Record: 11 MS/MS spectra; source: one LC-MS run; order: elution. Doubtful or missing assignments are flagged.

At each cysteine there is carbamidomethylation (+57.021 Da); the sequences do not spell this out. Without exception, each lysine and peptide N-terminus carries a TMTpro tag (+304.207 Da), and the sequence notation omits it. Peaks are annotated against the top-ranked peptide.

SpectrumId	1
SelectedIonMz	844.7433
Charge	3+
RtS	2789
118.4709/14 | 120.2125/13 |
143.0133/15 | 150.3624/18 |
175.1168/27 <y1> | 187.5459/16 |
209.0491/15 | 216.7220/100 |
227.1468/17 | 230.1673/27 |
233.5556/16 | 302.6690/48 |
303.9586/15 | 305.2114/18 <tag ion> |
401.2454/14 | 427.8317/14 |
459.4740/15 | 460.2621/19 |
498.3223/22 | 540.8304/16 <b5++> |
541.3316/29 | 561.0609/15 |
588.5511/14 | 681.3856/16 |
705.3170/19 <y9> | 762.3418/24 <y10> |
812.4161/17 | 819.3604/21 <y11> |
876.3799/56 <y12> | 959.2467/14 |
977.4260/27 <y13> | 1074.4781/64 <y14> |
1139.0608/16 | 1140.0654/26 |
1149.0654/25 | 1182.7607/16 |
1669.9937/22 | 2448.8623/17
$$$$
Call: KQSAGPNS[+79.9663]PTGGGGGGGSGGTR
Match confidence: 0.90
Mods: phosphorylation on S8; Share of listed intensity explained: 30%; Organism: Homo sapiens; Order taken from the database: K1-G5, P6-S8, G14-T21

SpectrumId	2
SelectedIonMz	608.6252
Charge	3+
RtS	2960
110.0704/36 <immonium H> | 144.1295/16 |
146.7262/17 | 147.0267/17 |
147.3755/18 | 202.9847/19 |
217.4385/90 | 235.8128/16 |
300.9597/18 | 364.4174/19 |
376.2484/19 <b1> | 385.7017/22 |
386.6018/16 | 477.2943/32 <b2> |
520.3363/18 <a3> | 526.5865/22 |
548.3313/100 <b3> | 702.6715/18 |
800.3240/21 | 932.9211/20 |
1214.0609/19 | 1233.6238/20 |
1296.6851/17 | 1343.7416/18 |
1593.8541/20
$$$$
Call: ATAPQTQHVS[+79.9663]PM[+15.9949]R
Match confidence: 0.80
Could also be: ATAPQT[+79.9663]QHVSPM[+15.9949]R, probability 0.10
Localization is not certain.
Organism: Homo sapiens

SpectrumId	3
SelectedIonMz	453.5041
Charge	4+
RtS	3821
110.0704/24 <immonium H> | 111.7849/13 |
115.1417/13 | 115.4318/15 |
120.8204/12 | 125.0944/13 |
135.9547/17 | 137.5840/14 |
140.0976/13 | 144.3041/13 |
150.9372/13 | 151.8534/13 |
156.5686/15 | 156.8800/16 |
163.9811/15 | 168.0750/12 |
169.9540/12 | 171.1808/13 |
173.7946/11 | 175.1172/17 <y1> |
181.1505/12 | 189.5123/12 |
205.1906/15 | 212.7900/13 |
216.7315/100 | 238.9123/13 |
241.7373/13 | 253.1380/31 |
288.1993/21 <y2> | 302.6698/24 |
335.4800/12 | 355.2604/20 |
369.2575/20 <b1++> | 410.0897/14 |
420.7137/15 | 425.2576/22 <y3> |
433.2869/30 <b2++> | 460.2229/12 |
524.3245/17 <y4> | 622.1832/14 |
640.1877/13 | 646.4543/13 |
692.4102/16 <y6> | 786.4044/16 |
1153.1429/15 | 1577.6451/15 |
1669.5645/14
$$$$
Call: KQSS[+79.9663]PAVHLR
Match confidence: 0.80
Could also be: KQS[+79.9663]SPAVHLR, probability 0.20
Localization is not certain.
Organism: Homo sapiens

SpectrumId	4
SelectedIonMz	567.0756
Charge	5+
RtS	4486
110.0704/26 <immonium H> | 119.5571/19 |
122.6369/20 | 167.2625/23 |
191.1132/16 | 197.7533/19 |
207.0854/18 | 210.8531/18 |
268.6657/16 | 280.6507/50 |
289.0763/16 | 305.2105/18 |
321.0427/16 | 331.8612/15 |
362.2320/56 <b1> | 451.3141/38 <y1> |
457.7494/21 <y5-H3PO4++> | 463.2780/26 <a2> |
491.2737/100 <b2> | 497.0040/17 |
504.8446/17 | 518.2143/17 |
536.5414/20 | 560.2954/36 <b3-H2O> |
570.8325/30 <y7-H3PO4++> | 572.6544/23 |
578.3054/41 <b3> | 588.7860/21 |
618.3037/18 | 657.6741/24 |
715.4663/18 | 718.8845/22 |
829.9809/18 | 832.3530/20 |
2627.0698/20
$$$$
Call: GESGQSTNREQDLLS[+79.9663]HEQK
Match confidence: 0.75
Could also be: GESGQS[+79.9663]TNREQDLLSHEQK, probability 0.05
Localization is not certain.

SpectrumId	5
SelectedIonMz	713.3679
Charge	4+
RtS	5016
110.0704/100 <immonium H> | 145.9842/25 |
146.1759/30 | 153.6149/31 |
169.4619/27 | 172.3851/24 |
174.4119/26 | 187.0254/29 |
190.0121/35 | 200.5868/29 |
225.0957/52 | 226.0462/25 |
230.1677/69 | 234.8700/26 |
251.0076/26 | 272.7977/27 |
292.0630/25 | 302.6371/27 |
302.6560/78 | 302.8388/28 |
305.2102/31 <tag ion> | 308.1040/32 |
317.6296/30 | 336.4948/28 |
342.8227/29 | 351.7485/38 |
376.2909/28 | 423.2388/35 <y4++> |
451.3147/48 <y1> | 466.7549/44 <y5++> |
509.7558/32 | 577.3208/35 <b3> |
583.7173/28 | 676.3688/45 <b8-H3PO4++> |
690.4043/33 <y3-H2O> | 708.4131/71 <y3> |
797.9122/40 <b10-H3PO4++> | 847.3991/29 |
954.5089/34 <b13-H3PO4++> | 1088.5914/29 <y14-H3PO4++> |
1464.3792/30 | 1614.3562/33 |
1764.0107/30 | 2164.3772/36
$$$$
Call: SGQS[+79.9663]ADSKQDLLSHEQK
Match confidence: 0.65
Could also be: SGQSADS[+79.9663]KQDLLSHEQK, probability 0.25
Localization is not certain.
Organism: Homo sapiens

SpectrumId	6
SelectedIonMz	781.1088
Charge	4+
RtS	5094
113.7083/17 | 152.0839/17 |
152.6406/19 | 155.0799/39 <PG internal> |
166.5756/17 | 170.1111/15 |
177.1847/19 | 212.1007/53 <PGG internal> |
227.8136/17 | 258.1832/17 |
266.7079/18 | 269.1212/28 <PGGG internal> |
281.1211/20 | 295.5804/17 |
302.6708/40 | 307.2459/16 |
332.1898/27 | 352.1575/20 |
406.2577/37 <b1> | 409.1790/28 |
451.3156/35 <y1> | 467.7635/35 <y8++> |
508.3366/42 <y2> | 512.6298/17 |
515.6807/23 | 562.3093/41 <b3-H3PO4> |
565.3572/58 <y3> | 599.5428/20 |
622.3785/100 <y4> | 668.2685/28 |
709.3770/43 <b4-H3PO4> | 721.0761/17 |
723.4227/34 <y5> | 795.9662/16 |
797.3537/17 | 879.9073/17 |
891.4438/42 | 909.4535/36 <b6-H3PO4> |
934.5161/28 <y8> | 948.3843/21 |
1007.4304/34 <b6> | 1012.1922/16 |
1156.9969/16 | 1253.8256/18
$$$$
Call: TSS[+79.9663]FAEPGGGGGGGGGGPGGSASGPGGTGGGK
Match confidence: 0.55
Could also be: TS[+79.9663]SFAEPGGGGGGGGGGPGGSASGPGGTGGGK, probability 0.35
Localization is not certain.
Organism: Homo sapiens

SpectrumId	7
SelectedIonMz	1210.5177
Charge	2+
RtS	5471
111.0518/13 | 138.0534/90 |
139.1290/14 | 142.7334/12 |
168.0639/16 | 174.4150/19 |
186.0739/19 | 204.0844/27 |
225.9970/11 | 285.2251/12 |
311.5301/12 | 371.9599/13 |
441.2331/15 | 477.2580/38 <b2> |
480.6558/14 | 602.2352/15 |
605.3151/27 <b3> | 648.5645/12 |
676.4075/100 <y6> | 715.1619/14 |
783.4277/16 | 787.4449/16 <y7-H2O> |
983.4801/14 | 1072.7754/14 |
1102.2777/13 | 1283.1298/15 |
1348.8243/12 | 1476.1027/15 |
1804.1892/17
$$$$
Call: GDQPAASGDS[+79.9663]DDDEPPPLPR
Match confidence: 0.35
Could also be: GDQPAAS[+79.9663]GDSDDDEPPPLPR, probability 0.25
Localization is not certain.

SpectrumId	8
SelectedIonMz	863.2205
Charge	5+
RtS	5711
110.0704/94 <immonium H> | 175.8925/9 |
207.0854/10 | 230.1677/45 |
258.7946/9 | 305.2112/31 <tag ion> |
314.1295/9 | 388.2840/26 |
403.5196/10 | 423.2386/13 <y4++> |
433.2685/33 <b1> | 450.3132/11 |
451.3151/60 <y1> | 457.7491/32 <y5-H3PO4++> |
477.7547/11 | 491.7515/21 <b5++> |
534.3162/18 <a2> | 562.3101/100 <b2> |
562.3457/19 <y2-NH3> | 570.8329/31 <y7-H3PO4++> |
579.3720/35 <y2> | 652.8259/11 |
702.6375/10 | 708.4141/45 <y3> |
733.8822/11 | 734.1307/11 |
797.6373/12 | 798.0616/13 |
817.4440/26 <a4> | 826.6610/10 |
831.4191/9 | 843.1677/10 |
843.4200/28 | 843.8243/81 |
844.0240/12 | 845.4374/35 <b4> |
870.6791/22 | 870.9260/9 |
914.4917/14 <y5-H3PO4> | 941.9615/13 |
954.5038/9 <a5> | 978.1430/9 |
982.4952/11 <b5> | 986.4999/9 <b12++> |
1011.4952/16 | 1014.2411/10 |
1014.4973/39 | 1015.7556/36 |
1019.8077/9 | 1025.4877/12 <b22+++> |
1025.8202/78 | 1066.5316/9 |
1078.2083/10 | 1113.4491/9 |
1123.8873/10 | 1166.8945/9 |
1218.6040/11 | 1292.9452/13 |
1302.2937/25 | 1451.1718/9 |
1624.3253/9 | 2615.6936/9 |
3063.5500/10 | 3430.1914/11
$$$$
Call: QEPWHGENAKGESGQSTNREQDLLS[+79.9663]HEQK
Match confidence: 0.90
Mods: phosphorylation on S25; Share of listed intensity explained: 46%; Organism: Homo sapiens; Order taken from the database: P3-W4, G6-E12, S13-D22, L23-S25

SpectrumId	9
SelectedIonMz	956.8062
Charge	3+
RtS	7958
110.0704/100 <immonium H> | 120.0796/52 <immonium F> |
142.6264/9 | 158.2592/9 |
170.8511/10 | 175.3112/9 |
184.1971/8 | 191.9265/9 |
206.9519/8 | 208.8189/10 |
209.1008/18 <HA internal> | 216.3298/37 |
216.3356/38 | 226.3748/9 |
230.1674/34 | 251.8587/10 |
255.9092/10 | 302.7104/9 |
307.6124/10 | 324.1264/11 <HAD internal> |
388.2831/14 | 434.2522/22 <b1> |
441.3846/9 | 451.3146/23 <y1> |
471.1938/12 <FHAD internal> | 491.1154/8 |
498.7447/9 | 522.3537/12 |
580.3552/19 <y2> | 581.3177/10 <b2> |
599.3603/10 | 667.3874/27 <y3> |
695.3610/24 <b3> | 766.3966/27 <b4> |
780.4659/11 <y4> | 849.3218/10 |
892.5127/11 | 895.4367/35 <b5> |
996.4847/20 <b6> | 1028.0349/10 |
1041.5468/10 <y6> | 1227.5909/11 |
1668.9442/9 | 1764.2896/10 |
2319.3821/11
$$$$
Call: EFNAETFTFHADICTLSEK
Match confidence: 0.99
Mods: only the fixed ones; Share of listed intensity explained: 54%; Organism: Homo sapiens; Order taken from the database: F7-I13, C14-T15

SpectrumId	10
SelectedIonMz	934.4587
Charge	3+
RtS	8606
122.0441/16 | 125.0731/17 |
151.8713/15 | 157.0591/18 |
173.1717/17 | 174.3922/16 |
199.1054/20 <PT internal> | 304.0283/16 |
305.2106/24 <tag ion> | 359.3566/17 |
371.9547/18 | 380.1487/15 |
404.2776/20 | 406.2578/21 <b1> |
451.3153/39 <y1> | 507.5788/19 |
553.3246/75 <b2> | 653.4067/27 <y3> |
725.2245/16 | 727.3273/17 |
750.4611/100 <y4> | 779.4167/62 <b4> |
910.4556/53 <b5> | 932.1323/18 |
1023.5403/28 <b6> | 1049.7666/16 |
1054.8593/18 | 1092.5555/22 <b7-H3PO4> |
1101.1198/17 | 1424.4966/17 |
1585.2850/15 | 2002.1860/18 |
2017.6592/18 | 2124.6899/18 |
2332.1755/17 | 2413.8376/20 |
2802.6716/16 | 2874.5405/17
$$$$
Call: TFPEMLS[+79.9663]LGGSGGSSTSAPTTK
Match confidence: 0.35
Could also be: TFPEMLSLGGSGGSSTS[+79.9663]APTTK, probability 0.10; TFPEMLSLGGSGGSS[+79.9663]TSAPTTK, probability 0.10; TFPEMLSLGGS[+79.9663]GGSSTSAPTTK, probability 0.10
Localization is not certain.

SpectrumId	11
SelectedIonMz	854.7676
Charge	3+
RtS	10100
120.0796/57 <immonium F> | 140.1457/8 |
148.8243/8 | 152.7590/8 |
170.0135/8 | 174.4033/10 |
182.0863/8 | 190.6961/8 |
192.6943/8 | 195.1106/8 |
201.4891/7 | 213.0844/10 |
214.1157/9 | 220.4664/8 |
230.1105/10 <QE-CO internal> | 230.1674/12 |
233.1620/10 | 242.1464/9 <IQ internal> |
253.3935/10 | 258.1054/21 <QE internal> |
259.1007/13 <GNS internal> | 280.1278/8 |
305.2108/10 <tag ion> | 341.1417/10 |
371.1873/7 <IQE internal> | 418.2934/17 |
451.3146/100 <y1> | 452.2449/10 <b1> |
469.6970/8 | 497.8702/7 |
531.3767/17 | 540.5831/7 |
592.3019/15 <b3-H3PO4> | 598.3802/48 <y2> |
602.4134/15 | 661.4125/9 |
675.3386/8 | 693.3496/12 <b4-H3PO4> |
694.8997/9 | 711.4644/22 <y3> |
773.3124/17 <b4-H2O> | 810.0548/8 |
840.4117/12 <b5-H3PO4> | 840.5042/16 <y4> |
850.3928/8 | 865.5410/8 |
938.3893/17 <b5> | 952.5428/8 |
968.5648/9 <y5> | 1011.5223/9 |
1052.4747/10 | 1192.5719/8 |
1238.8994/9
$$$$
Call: M[+15.9949]S[+79.9663]ATFIGNSTAIQELFK
Match confidence: 0.70
Could also be: MS[+79.9663]STFIGNSTAIQELFK, probability 0.25
More than one peptide fits the precursor and some of the fragments.

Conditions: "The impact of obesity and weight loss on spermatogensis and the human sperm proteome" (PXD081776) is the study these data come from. Species of origin: Homo sapiens. Obese participants were followed before and 3 and 6 months after bariatric surgery, and compared with normal-weight controls. Sperm and seminal fluid proteomes and phosphoproteomes were measured with TMT labelling. Cleavage enzyme: trypsin. Precursors were fragmented using HCD; instrument: Q Exactive.